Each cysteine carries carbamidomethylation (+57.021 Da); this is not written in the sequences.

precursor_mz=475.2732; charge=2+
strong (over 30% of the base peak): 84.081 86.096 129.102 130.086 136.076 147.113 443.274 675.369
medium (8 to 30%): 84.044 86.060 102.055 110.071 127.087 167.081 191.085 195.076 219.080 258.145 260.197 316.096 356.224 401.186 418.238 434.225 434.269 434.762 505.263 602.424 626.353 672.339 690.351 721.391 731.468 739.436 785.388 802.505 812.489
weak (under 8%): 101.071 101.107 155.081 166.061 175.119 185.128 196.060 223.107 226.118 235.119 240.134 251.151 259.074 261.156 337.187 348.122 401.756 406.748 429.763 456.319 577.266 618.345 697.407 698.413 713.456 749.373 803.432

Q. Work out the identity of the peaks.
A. 84.044 is imm(E-H2O), 84.081 is imm(K-NH3), 86.096 is imm(L/I), 101.107 is imm(K), 102.055 is imm(E), 129.102 is y1-H2O, 130.086 is y1-NH3, 147.113 is y1, 155.081 is b2-CH4SO, 191.085 is a2, 219.080 is b2, 260.197 is y2, 348.122 is b3, 401.756 is y7++, 443.274 is parent-CH4SO++, 456.319 is y4-H2O, 577.266 is b5, 602.424 is y5, 626.353 is b6-CH4SO, 672.339 is b6-H2O, 690.351 is b6, 713.456 is y6-H2O, 731.468 is y6, 739.436 is b7-CH4SO, 802.505 is y7, 803.432 is b7

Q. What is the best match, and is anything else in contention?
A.
1. M(ox)AEKTLLK | 99%